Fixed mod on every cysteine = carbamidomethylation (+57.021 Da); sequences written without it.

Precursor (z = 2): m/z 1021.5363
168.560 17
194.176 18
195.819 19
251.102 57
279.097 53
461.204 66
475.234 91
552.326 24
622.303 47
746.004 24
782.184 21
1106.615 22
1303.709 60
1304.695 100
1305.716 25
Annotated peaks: y4 = 475.234, y5 +F = 622.303, y12 = 1303.709, b2 +DY = 279.097, b4-H2O = 461.204, a2 = 251.102
Top hit: DYVTFLPTGVLTIFPCAK (confidence 60%)
Observed mass: 2041.058 Da

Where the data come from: Taxon: Saccharomyces cerevisiae. Experimental condition: method: Orbitrap Fusion Lumos, C-terminal FLAG tag dataset. Protein digestion was performed with trypsin.